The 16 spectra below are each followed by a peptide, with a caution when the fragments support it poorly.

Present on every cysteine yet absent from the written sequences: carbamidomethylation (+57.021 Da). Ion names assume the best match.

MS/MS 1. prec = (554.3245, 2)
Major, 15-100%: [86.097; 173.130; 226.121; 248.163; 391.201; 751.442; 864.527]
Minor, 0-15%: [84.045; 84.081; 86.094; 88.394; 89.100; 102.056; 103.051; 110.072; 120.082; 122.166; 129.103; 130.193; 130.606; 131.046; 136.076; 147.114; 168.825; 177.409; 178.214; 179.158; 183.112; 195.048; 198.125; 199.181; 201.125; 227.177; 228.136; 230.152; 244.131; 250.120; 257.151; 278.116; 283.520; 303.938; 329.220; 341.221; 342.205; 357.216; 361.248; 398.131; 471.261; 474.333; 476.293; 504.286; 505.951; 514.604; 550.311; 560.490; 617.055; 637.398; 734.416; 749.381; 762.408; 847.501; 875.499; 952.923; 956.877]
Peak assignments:
- immonium L/I, 86.10
- y7, 864.53
- y6, 751.44
- int. INY, 391.20
- y2, 248.16
- int. IINY, 504.29
- y3, 361.25
- y5, 637.40
- y1-H2O, 129.10
- int. NY, 278.12
- y1, 147.11
- int. IN, 228.14
- y4, 474.33
- int. II-CO, 199.18
- y6-NH3, 734.42
- y7-NH3, 847.50
- immonium K-NH3, 84.08
- int. NY-CO, 250.12
- y2-H2O, 230.15
- int. II, 227.18
- immonium Y, 136.08
- int. IIN, 341.22
- a1, 102.06
Peptide: (ac)-SIINYLITK picked at isotope +1
Confidence: 90%
Lower-ranked matches: none close
Explained intensity: 67%

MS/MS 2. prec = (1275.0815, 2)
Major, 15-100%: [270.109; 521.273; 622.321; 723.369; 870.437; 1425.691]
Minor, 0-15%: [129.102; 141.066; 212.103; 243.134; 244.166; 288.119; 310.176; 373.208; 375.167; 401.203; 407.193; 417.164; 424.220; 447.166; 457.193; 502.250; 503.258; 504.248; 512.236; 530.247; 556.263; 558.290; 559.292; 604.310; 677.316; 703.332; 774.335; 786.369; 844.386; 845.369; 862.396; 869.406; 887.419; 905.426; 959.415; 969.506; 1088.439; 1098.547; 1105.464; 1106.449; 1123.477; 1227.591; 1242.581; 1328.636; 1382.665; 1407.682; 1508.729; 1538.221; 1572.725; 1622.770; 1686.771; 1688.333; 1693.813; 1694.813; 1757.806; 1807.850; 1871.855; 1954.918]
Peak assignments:
- y4, 521.27
- y12, 1425.69
- y7, 870.44
- y5, 622.32
- y6, 723.37
- b3-H2O, 270.11
- y9, 1098.55
- b3, 288.12
- y8, 969.51
- y14, 1686.77
- y13-CH4SO, 1508.73
- y14-CH4SO, 1622.77
- y2, 310.18
- int. PN, 212.10
- y13, 1572.73
- int. PTEEV, 556.26
- y16-CH4SO, 1807.85
- y15-CH4SO iso1, 1694.81
- y4-NH3, 504.25
- b2-H2O, 141.07
- b8, 862.40
- int. PNY, 375.17
- y15, 1757.81
- y16, 1871.86
- b10-NH3, 1106.45
- y10, 1227.59
- y12-H2O, 1407.68
- y15-CH4SO, 1693.81
- y3, 424.22
- int. PTEE, 457.19
- b10, 1123.48
- b5-H2O, 512.24
- int. EI, 243.13
- b4, 401.20
- precursor-CH4SO^2, 1242.58
- b5, 530.25
- b8-NH3, 845.37
- y17-CH4SO, 1954.92
- int. PTEEVF, 703.33
- y5-H2O, 604.31
- y3-NH3, 407.19
- b7-NH3, 774.34
- y4-H2O, 503.26
- y11, 1328.64
- b6, 677.32
- b10-H2O, 1105.46
- b8-H2O, 844.39
- b9-NH3, 959.42
- y1-H2O, 129.10
- a4, 373.21
- a5, 502.25
- int. NANM(ox), 447.17
Peptide: GTEIEFNANM(ox)PTEEVFTTPNYK picked at isotope +1
Confidence: 99%
Lower-ranked matches: none close
Explained intensity: 91%

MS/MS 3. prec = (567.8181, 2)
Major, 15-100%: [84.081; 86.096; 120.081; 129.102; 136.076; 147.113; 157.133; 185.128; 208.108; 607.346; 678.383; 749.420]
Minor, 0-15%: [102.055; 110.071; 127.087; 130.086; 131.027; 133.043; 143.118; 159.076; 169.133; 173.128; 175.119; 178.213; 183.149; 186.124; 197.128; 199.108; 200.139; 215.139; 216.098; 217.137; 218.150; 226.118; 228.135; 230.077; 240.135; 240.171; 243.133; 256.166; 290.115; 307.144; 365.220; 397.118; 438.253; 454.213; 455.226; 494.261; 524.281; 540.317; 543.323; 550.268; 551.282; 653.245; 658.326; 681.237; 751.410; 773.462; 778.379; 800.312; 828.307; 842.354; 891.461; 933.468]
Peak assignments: none
Peptide: no confident match

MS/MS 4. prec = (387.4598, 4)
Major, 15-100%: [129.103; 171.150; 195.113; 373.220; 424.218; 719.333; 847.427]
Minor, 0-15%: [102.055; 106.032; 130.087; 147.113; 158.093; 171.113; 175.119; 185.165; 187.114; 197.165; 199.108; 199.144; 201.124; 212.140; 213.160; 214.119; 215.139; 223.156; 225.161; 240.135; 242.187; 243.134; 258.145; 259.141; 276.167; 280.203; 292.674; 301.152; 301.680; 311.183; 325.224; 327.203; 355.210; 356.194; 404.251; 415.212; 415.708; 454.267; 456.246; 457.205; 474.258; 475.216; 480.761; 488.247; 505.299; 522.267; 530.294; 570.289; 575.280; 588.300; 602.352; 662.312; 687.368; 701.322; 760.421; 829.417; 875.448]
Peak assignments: none
Peptide: no reliable match

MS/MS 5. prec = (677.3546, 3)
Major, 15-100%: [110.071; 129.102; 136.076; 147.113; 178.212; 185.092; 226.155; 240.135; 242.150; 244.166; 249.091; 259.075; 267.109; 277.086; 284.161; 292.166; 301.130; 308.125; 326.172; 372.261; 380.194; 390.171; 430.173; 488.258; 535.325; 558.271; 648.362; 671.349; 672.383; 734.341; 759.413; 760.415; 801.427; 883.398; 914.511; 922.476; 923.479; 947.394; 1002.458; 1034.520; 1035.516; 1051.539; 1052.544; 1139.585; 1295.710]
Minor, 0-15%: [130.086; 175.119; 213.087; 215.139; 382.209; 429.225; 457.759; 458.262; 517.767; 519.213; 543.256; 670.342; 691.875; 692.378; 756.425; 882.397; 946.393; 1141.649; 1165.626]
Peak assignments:
- y1-H2O, 129.10
- y2, 244.17
- immonium Y, 136.08
- b10-CH4SO iso1, 1052.54
- y6, 801.43
- y7, 914.51
- b10-CH4SO, 1051.54
- b2, 277.09
- b3, 390.17
- y5, 672.38
- y2-H2O, 226.16
- immonium H, 110.07
- b9, 1002.46
- int. EHY, 430.17
- precursor-NH3^3, 671.35
- y3, 372.26
- a2, 249.09
- int. HY, 301.13
- y11, 1295.71
- int. EH, 267.11
- b10^2, 558.27
- int. IEH, 380.19
- b6, 734.34
- y1, 147.11
- y4, 535.33
- int. YK, 292.17
- int. SP, 185.09
- y11^2, 648.36
- b2-H2O, 259.08
- b3-CH4SO, 326.17
- b4, 519.21
- b6-CH4SO, 670.34
- y12^2 iso1, 692.38
- y9, 1141.65
- int. IEHY, 543.26
- int. LEKS, 458.26
- b2-CH4SO, 213.09
- int. HYK, 429.23
- y1-NH3, 130.09
- int. PGNI, 382.21
- y12^2, 691.88
- y7^2, 457.76
Peptide: M(ox)ELEKSPGNIIEHYKPK picked at isotope +1
Confidence: 99%
Lower-ranked matches: none close
Explained intensity: 66%

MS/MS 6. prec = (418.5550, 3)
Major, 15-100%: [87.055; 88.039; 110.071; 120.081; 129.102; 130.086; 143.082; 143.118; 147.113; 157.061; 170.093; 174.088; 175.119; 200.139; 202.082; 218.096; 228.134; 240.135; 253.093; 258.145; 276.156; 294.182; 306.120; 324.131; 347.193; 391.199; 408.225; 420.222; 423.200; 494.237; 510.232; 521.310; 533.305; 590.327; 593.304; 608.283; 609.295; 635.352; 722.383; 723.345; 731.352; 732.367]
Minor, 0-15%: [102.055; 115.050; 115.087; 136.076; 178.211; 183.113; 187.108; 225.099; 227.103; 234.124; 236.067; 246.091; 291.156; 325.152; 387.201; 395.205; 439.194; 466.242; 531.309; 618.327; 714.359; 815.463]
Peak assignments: none
Peptide: unassigned

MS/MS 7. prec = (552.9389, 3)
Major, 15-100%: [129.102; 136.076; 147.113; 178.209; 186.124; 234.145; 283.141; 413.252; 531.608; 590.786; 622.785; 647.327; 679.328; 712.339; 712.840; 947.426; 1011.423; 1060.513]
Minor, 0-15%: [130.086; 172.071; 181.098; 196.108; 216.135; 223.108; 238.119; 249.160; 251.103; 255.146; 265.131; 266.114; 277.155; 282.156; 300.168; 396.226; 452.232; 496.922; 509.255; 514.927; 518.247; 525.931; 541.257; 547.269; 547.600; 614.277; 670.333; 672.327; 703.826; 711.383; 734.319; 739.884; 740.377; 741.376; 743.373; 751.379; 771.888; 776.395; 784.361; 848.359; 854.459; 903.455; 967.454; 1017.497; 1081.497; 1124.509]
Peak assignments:
- y2, 234.15
- y1-H2O, 129.10
- y11^2, 679.33
- y10^2, 622.79
- b3-NH3, 283.14
- b4, 413.25
- int. GK, 186.12
- precursor-CH4SO^3, 531.61
- immonium Y, 136.08
- y11-CH4SO^2, 647.33
- b12^2 iso1, 712.84
- b12^2, 712.34
- y10-CH4SO^2, 590.79
- y1, 147.11
- y2-H2O, 216.14
- b3, 300.17
- y9^2, 541.26
- precursor-NH3^3 iso1, 547.60
- y9, 1081.50
- y13^2, 771.89
- int. IY-CO, 249.16
- y13^3, 514.93
- y1-NH3, 130.09
- precursor-NH3^3, 547.27
- b3-H2O, 282.16
- y8, 967.45
- b4-NH3, 396.23
- b12-NH3^2, 703.83
- y9-CH4SO, 1017.50
- y6, 751.38
- int. M(ox)RVD, 518.25
- y9-CH4SO^2, 509.26
- int. IY, 277.16
- b2, 172.07
- y10-NH3^2, 614.28
- y12^2, 743.37
- y13-CH4SO^2, 739.88
- y12-CH4SO^2, 711.38
- y8-CH4SO, 903.46
Peptide: NGKIYNSEM(ox)RVDSK
Confidence: 99%
Lower-ranked matches: none close
Explained intensity: 71%

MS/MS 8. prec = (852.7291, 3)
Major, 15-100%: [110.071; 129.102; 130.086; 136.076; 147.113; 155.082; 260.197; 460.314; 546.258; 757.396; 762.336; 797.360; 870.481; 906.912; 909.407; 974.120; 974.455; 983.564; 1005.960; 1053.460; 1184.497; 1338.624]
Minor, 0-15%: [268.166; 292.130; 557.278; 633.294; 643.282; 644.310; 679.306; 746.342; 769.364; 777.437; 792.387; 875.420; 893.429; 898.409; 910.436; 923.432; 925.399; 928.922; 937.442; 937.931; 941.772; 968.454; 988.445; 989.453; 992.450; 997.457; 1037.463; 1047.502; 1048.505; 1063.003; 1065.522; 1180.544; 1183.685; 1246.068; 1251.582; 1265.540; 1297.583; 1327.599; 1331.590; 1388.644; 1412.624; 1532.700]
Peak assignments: none
Peptide: unassigned

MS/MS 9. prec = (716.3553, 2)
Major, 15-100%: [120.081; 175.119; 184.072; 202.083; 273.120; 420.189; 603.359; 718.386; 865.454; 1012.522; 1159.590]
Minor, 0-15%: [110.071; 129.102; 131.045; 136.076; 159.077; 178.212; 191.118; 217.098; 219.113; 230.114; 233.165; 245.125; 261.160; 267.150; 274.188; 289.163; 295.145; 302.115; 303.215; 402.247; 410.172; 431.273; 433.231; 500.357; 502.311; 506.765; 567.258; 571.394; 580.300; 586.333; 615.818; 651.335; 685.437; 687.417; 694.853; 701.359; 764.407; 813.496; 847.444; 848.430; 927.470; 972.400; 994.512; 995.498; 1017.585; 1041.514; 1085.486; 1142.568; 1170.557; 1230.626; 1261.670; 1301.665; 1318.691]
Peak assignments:
- y8, 1012.52
- y7, 865.45
- y9, 1159.59
- y5, 603.36
- y6, 718.39
- immonium F, 120.08
- y1, 175.12
- y10, 1230.63
- int. FF-CO, 267.15
- y8^2, 506.77
- y9^2, 580.30
- y4, 502.31
- y7^2, 433.23
- y8-NH3, 995.50
- y7-NH3, 848.43
- int. FF, 295.15
- y10^2, 615.82
- int. AF-CO, 191.12
- y9-NH3, 1142.57
- y3, 431.27
- y2, 303.22
- int. AF, 219.11
- y6-NH3, 701.36
- y11^2, 651.34
- y7-H2O, 847.44
- y11, 1301.67
- int. FFD, 410.17
- y8-H2O, 994.51
- y5-NH3, 586.33
Peptide: (ac)-SAAFFFDTAQKR picked at isotope +1
Confidence: 99%
Lower-ranked matches: none close
Explained intensity: 60%

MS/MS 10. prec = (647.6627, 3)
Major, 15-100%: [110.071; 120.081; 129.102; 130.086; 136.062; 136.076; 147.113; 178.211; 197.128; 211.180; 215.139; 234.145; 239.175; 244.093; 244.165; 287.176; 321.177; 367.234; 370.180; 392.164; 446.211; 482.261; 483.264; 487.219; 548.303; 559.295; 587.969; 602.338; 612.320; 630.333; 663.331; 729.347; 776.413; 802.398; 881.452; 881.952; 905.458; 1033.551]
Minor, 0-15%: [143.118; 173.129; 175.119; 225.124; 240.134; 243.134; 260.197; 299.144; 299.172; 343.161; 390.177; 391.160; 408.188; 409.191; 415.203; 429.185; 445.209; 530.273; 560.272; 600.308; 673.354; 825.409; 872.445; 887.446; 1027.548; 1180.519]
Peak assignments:
- y1-H2O, 129.10
- immonium F, 120.08
- y8, 905.46
- y7, 776.41
- y6, 663.33
- y1, 147.11
- y3, 321.18
- y9, 1033.55
- y2, 234.15
- y5, 548.30
- y1-NH3, 130.09
- y8-H2O, 887.45
- int. IDN, 343.16
Peptide: (ac)-M(ox)ISFELEKEIDNLSSK
Confidence: 90%
Lower-ranked matches: none close
Explained intensity: 26%

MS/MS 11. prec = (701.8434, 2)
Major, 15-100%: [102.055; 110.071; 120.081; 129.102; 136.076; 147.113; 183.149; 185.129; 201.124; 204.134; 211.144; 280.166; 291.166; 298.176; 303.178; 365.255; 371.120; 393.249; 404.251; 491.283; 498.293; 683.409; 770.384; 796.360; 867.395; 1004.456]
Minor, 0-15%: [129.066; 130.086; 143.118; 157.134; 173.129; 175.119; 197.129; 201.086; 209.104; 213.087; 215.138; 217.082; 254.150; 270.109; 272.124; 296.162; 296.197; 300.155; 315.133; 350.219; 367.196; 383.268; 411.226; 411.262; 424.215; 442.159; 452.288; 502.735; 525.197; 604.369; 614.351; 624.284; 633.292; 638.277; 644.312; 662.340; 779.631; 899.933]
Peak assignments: none
Peptide: not identified

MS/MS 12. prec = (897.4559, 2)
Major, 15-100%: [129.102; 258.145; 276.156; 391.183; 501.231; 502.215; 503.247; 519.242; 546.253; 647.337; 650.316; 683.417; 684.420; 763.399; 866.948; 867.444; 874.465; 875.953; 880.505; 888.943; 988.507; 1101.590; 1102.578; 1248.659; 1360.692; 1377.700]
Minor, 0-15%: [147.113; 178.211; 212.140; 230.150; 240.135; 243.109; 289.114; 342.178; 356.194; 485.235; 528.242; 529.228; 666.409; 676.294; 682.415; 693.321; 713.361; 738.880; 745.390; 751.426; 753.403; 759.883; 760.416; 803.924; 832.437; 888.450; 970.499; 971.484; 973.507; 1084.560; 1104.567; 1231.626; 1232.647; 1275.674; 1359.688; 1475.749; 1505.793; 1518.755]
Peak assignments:
- y1-H2O, 129.10
- y11, 1377.70
- y10, 1248.66
- y8, 988.51
- y9, 1101.59
- precursor-NH3^2 iso1, 888.94
- y5, 647.34
- y4, 519.24
- y2, 276.16
- y3, 391.18
- y2-H2O, 258.15
- y7, 874.47
- y9 iso1, 1102.58
- y4-NH3, 502.22
- y4-H2O, 501.23
- y11-H2O iso1, 1360.69
- y6, 760.42
- y12^2, 753.40
- y11-H2O, 1359.69
- y10-NH3, 1231.63
- y1, 147.11
- y14^2, 832.44
- y8-NH3, 971.48
- y10-NH3 iso1, 1232.65
- int. TK, 230.15
- y9-NH3, 1084.56
- int. TK-H2O, 212.14
- y12, 1505.79
- y13^2, 803.92
- precursor-NH3^2, 888.45
- y8-H2O, 970.50
- int. INN, 342.18
Peptide: (ac)-SGTKEFINNLKQDEK picked at isotope +1
Confidence: 99%
Lower-ranked matches: none close
Explained intensity: 59%

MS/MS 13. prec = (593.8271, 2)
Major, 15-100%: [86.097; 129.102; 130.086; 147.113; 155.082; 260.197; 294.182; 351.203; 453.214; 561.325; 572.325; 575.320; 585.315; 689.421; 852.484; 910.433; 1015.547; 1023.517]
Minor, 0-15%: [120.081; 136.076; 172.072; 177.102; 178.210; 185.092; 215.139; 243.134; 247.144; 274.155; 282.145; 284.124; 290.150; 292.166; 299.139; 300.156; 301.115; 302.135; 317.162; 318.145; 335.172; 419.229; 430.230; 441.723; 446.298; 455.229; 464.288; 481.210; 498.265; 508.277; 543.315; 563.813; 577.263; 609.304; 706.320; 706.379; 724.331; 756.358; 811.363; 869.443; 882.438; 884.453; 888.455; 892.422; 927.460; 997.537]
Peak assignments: none
Peptide: unidentified

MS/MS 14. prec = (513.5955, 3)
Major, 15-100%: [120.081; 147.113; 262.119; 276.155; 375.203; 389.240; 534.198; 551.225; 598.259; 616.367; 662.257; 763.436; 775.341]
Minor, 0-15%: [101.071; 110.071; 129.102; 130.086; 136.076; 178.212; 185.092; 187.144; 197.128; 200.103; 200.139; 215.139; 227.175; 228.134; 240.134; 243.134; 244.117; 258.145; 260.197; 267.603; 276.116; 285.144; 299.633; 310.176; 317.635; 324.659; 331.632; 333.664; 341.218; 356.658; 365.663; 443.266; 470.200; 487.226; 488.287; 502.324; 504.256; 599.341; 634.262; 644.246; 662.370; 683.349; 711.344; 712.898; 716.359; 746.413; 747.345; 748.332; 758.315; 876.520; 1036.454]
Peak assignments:
- b5, 662.26
- y6, 763.44
- immonium F, 120.08
- b4, 534.20
- y5, 616.37
- int. IFN, 375.20
- b6, 775.34
- b5-CH4SO, 598.26
- int. FN, 262.12
- y2, 276.16
- y3, 389.24
- y1, 147.11
- y4, 502.32
- y2-H2O, 258.15
- y1-H2O, 129.10
- b4-CH4SO, 470.20
- a6, 747.35
- y7, 876.52
- int. NL, 228.13
- y1-NH3, 130.09
- b6-CH4SO, 711.34
- y5-NH3, 599.34
- b6-NH3, 758.32
- b5^2, 331.63
- int. NLI, 341.22
- int. NL-CO, 200.14
- int. IFNL, 488.29
- y6-NH3, 746.41
- immonium Q, 101.07
- int. IE-CO, 215.14
- b8, 1036.45
- a5, 634.26
- b4^2, 267.60
- b5-H2O, 644.25
- int. IE, 243.13
- int. LI, 227.18
Peptide: M(ox)RDDQIFNLIEK picked at isotope +1
Confidence: 99%
Lower-ranked matches: none close
Explained intensity: 80%

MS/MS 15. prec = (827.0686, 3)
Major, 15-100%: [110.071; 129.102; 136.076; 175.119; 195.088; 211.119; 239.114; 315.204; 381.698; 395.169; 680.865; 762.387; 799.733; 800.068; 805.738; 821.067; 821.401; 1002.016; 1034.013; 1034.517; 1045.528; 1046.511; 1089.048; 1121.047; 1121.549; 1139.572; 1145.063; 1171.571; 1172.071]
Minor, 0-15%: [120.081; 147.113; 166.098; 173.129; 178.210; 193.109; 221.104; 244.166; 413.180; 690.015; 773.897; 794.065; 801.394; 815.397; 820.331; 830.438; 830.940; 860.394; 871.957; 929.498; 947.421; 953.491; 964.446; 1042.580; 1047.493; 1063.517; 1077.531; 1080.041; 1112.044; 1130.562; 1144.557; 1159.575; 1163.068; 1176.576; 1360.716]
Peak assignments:
- immonium H, 110.07
- y20^2 iso1, 1121.55
- b2, 239.11
- y20-CH4SO^2, 1089.05
- precursor-NH3^3, 821.40
- y20^2, 1121.05
- y12^2, 680.87
- y18-CH4SO^2, 1002.02
- y21-CH4SO^2, 1139.57
- y21^2 iso1, 1172.07
- y18^2 iso1, 1034.52
- precursor-H2O^3, 821.07
- y1, 175.12
- y6^2, 381.70
- y21^2, 1171.57
- precursor-CH4SO^3, 805.74
- y19-CH4SO^2, 1045.53
- y18^2, 1034.01
- immonium Y, 136.08
- b4-H2O, 395.17
- y6, 762.39
- a2, 211.12
- y8-NH3, 947.42
- y15^2 iso1, 830.94
- y15^2, 830.44
- b4, 413.18
- y19^2, 1077.53
- y14^2, 773.90
- y10-NH3, 1159.58
- y20-H2O^2, 1112.04
- y12, 1360.72
- y9, 1063.52
- y8, 964.45
- b2-H2O, 221.10
- y21-NH3^2, 1163.07
- b7, 820.33
- y7-NH3, 860.39
Peptide: HTSSPYM(ox)LADALIVSDTTNRDR
Confidence: 99%
Lower-ranked matches: none close
Explained intensity: 73%

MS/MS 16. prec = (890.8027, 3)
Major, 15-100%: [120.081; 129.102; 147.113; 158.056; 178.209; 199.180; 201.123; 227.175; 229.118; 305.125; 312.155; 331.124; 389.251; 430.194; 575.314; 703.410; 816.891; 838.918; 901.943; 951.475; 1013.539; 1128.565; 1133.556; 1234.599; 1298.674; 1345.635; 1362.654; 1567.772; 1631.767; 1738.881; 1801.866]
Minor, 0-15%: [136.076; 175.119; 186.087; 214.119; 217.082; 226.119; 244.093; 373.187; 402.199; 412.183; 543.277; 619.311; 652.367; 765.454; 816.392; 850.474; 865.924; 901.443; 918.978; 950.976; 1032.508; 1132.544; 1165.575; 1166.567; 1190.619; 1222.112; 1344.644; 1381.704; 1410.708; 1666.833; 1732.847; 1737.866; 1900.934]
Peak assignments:
- b2, 227.18
- a2, 199.18
- y1-H2O, 129.10
- y14, 1631.77
- y14-CH4SO, 1567.77
- int. IS, 201.12
- y8, 1013.54
- int. SENV, 430.19
- y6, 703.41
- y17^2 iso1, 951.48
- y11, 1298.67
- y3, 389.25
- y9, 1128.57
- int. SEN, 331.12
- int. LD, 229.12
- y21-CH4SO^2, 1133.56
- immonium F, 120.08
- y1, 147.11
- y5, 575.31
- y16-CH4SO iso1, 1738.88
- y16^2 iso1, 901.94
- y14^2 iso1, 816.89
- y16, 1801.87
- y7, 850.47
- y22^2, 1222.11
- y14^2, 816.39
- y15-CH4SO, 1666.83
- immonium Y, 136.08
- y12-CH4SO, 1381.70
- y17^2, 950.98
- int. NV, 214.12
- y16-CH4SO, 1737.87
- int. EN, 244.09
- y21^2, 1165.58
- y15^2, 865.92
- b6-H2O, 652.37
- y16^2, 901.44
- y17-CH4SO^2, 918.98
- y17, 1900.93
- int. SE, 217.08
Peptide: ILISENVVAVGEM(ox)GLDYFKADNKK picked at isotope +1
Confidence: 90%
Lower-ranked matches: none close
Explained intensity: 69%

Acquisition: Organism of origin: Borreliella burgdorferi. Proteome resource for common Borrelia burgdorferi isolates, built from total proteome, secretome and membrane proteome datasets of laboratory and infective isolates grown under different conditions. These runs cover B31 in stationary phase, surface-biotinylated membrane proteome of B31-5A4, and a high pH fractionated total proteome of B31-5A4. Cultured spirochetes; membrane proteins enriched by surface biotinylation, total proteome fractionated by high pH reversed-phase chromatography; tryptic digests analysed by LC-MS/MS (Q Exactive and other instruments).